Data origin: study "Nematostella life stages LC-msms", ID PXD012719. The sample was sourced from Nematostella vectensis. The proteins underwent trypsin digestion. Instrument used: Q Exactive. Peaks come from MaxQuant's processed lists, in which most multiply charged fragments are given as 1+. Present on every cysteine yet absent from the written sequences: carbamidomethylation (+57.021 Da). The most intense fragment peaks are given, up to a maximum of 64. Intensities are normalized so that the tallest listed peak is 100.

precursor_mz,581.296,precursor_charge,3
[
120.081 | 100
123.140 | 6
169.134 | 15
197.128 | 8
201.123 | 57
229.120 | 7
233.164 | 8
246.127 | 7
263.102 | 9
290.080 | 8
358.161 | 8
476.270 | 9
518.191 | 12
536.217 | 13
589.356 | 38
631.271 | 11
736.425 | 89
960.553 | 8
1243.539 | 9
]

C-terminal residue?
K = lysine.

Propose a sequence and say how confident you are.
DLECLFDIFLETVK, 99%

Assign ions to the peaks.
| m/z | ion |
|---|---|
| 120.081 | immonium F |
| 736.425 | y6 |
| 201.123 | a2 |
| 589.356 | y5 |
| 536.217 | int CLFD |
| 518.191 | b4 |
| 631.271 | b5 |
| 263.102 | int FD |
| 476.270 | y4 |
| 290.080 | int EC |
| 358.161 | b3 |
| 229.120 | b2 |

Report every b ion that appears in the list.
b2, b3, b4 and b5.

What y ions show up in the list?
y4, y5 and y6.

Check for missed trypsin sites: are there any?
Count: 0.